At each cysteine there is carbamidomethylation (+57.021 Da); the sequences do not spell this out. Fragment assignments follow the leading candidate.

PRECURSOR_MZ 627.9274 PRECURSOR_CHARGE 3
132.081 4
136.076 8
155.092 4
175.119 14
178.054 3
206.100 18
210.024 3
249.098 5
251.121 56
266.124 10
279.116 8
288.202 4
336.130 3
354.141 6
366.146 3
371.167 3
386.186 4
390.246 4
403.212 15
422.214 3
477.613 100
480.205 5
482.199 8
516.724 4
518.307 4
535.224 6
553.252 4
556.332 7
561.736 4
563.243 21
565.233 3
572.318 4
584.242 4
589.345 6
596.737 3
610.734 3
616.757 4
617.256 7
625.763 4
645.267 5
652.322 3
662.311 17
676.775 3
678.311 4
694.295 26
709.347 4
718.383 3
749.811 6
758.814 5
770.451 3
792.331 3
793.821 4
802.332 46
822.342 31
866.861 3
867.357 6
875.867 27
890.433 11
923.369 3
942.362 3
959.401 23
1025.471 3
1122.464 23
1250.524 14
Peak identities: {"175.119": "y1", "403.212": "y3", "563.243": "y4", "662.311": "y5", "822.342": "y6", "959.401": "y7", "480.205": "y7 2+", "1122.464": "y8", "561.736": "y8 2+", "1250.524": "y9", "625.763": "y9 2+", "694.295": "y10 2+", "758.814": "y11 2+", "802.332": "y12 2+", "535.224": "y12 3+", "875.867": "y13 2+", "584.242": "y13 3+", "279.116": "b2", "366.146": "b3", "923.369": "b7", "610.734": "b9 2+", "386.186": "y3-NH3", "617.256": "y9-NH3 2+", "749.811": "y11-H2O 2+", "793.821": "y12-NH3 2+", "866.861": "y13-H2O 2+", "867.357": "y13-NH3 2+", "251.121": "a2", "266.124": "int. HQ", "336.130": "int. SEH-H2O", "354.141": "int. SEH", "482.199": "int. SEHQ", "136.076": "imm. Y"}
Proposed sequence: MFSEHQYHCVCPMR, 0.99
Mods: only the fixed ones
Calculated mass: 1880.7579 Da
Error: +1.3 ppm
Matched intensity: 64%
Measured neutral mass: 1880.760 Da
Order taken from the database: P12-M13

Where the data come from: The sample under study is from Homo sapiens. Sample conditions: material: cell lysate; treatment: Sindbis virus (SINV-GFP) infection; extract: anti-HA immunoprecipitation. Acquired on Q Exactive.